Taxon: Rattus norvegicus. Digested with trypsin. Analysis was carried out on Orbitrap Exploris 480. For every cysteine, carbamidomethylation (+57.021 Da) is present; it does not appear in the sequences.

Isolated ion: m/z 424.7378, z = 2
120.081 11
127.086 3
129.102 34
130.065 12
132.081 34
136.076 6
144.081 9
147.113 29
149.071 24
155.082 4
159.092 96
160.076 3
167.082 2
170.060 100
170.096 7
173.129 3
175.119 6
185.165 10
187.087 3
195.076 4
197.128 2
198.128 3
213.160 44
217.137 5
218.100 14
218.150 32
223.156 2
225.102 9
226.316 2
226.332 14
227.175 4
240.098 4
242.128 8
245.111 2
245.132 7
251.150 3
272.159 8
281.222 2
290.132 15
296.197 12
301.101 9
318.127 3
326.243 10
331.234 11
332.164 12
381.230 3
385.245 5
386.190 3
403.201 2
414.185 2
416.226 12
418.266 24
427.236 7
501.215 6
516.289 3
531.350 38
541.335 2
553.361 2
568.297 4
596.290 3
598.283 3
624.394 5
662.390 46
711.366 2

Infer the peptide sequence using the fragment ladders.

The precursor m/z of 424.7378 at charge 2+ translates to a neutral mass of 847.461 Da.

y fragments, read from the C-terminus, starting with one water and one proton (19.018):
y1 147.113: +128.095 = K
y2 218.150: +71.037 = A
y3 331.234: +113.084 = L/I
y4 418.266: +87.032 = S
y5 531.350: +113.084 = L/I
y6 662.390: +131.040 = M
How far from the last y ion to MH+? 186.08 = W

Answer: the peptide is WMLSLAK, with calculated mass 847.463 Da. Note that the steps do not separate L from I.

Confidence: confident
Peak identities: 147.113 (y1), 218.150 (y2), 331.234 (y3), 418.266 (y4), 531.350 (y5), 662.390 (y6), 318.127 (b2), 129.102 (y1-H2O), 290.132 (a2), 416.226 (prec-NH3 2+), 272.159 (SLA internal), 332.164 (MLS internal), 385.245 (LSLA internal), 159.092 (Imm-W)